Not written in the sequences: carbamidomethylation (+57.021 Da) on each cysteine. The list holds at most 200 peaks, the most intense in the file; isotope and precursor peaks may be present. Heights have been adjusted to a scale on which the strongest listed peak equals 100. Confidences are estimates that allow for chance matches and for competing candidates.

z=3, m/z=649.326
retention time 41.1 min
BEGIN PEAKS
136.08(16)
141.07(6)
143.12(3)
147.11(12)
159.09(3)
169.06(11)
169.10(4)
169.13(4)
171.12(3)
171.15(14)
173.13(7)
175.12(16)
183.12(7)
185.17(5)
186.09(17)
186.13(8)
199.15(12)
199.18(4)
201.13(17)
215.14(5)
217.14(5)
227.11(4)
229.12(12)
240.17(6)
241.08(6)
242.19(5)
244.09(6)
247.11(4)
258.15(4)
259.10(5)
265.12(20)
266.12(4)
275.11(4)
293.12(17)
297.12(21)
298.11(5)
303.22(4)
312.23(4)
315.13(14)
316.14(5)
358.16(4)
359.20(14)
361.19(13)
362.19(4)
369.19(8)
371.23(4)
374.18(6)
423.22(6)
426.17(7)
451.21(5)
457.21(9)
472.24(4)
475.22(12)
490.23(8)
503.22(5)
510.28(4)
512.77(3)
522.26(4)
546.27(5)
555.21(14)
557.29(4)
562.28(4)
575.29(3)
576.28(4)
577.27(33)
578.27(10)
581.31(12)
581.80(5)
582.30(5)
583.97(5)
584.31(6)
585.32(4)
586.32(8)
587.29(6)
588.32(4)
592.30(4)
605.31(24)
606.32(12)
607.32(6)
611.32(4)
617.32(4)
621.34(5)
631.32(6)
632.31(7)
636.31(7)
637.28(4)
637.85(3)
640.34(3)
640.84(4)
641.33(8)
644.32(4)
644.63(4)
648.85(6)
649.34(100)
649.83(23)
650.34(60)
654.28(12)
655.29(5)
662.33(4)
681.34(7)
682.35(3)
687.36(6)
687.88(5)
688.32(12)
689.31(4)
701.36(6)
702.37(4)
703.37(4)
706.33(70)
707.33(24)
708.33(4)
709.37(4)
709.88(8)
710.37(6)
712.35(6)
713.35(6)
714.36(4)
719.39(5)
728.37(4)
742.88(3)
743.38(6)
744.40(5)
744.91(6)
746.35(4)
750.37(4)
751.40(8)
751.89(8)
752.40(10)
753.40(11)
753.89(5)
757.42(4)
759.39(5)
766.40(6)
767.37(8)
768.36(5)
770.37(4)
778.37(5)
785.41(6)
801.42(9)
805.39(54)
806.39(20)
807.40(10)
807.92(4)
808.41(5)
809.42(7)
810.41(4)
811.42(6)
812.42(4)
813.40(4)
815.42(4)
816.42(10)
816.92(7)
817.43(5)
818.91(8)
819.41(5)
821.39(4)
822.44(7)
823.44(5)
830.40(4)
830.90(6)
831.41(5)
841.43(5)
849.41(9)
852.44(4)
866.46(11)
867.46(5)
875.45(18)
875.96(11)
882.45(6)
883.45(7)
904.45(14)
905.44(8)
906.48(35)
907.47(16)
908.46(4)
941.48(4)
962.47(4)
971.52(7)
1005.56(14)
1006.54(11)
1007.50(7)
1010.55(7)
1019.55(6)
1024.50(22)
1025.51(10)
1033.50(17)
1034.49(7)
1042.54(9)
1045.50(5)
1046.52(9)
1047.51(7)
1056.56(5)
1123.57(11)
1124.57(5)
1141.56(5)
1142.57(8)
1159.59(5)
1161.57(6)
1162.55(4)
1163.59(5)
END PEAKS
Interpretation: EGQEEVLKEVVESEGER
Confidence: 0.99
Runners-up: none in contention
Mods: none
Chemical formula: C80H132N22O34
Share of listed intensity explained: 23%
Cleavages seen: 11 of 16
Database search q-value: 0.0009
Order taken from the database: E1-Q3, V11-E12, G15-E16
Peak labels:
175.12: y1 +R
361.19: y3 +GE
490.23: y4 +E
577.27: y5 +S
805.39: y7 +VE
904.45: y8 +V
1033.50: y9 +E
1161.57: y10 +K
581.31: y10^2+
637.85: y11^2+ +L
687.36: y12^2+ +V
816.42: y14^2+ +EE
315.13: b3 +EGQ
1042.54: b9
742.88: y13-H2O^2+
743.38: y13-NH3^2+
169.06: b2-H2O
297.12: b3-H2O
298.11: b3-NH3
426.17: b4-H2O
555.21: b5-H2O
654.28: b6-H2O
767.37: b7-H2O
768.36: b7-NH3
1024.50: b9-H2O
1123.57: b10-H2O
813.40: b15-NH3^2+
358.16: internal EEV
371.23: internal LKE
362.19: y3 M+1
578.27: y5 M+1
806.39: y7 M+1
816.92: y14^2+ M+1
1025.51: b9-H2O M+1
1124.57: b10-H2O M+1

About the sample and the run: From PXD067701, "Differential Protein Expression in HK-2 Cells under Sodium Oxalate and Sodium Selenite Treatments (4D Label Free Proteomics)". The sample derives from Homo sapiens. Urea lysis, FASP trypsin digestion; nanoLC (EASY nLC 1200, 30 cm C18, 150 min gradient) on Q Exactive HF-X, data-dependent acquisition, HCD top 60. Conditions of this sample: strain: HK-2; material: cells. Digestion: trypsin. The spectra were recorded with HCD fragmentation.